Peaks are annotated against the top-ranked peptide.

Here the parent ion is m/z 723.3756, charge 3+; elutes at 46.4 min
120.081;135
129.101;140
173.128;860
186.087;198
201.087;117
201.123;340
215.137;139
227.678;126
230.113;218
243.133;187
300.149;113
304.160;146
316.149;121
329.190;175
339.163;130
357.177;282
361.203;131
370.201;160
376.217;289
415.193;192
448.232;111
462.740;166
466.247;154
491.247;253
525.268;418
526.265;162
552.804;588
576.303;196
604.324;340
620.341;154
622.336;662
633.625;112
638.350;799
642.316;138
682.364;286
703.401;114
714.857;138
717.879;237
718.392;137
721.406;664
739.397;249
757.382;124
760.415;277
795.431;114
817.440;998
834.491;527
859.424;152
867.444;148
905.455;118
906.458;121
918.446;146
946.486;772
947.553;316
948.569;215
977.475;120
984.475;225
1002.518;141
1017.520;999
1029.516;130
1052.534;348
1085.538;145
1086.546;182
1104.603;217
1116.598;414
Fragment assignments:
- 376.217: y4
- 491.247: y5
- 604.324: y6
- 703.401: y7
- 760.415: y8
- 817.440: y9
- 946.486: y10
- 1017.520: y11
- 1116.598: y12
- 357.177: b4
- 525.268: b6
- 638.350: b7
- 739.397: b8
- 867.444: b9
- 1052.534: b11
- 129.101: y1-H2O
- 201.123: y2-NH3
- 757.382: y16-NH3²⁺
- 339.163: b4-H2O
- 620.341: b7-H2O
- 906.458: b10-H2O
- 186.087: internal-QG
- 201.087: internal-AE
- 215.137: internal-IT
- 230.113: internal-TQ
- 415.193: internal-TQGQ
Best match: PTSAPAITQGQVAEGGVLDASAK, near certain
Modifications: none
Molecular formula: C92H154N26O34
Calculated monoisotopic mass: 2167.1121 Da
Share of listed intensity explained: 50%
Protein: Protein 4.1 (EPB41, P11171)

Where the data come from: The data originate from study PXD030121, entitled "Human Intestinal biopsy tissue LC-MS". Source organism: Homo sapiens. Sample details: material: colon biopsy tissue; clinical group: severe ulcerative colitis; treatment: none (no infliximab history). Digestion enzyme: trypsin. Spectra were recorded on Orbitrap Exploris 480 using HCD fragmentation.